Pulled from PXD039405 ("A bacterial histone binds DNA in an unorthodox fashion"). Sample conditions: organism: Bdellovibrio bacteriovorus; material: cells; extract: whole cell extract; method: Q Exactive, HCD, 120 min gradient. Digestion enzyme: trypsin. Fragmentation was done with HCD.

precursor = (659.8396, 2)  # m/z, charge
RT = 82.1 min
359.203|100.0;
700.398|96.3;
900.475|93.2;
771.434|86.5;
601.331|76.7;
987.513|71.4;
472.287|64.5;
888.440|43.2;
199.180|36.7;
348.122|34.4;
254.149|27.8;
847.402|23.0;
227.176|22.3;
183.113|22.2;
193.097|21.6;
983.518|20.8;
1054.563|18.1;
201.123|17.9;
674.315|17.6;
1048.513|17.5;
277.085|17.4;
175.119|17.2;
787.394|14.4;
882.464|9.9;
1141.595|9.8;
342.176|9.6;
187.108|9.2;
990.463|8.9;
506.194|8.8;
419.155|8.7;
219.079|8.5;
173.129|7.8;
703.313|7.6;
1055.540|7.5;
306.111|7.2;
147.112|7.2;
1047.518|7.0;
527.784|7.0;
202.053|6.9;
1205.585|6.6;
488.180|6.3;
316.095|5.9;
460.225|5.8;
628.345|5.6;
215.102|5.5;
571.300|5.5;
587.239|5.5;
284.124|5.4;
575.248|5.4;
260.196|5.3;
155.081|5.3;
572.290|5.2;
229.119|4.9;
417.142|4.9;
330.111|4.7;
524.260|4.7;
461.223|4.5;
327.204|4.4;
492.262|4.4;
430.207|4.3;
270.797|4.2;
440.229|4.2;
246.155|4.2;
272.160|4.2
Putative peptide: LSAM[Oxidation]EAVEIPSR (confident, 99%)
PTMs: oxidation on M4
Formula: C55H95N15O20S
Theoretical neutral mass: 1317.6599 Da
Share of listed intensity explained: 63%
Cleavages seen: 10 of 11
Protein match: Dipeptidyl anminopeptidase (Bd2519, Q6MK90)
Precursor neutral mass: 1317.665 Da
Fragment ions:
175.12  y1+
359.20  y3+
472.29  y4+
601.33  y5+
700.40  y6+
771.43  y7+
900.48  y8+
1047.52  y9+
524.26  y9++
1205.59  y11+
201.12  b2+
272.16  b3+
342.18  y3-NH3+
882.46  y8-H2O+
983.52  y9-CH4SO+
492.26  y9-CH4SO++
183.11  b2-H2O+
254.15  b3-H2O+
173.13  a2+
219.08  int AM[Oxidation]
229.12  int VE
277.09  int M[Oxidation]E
306.11  int SAM[Oxidation]
330.11  int AM[Oxidation]E-H2O
348.12  int AM[Oxidation]E
419.16  int AM[Oxidation]EA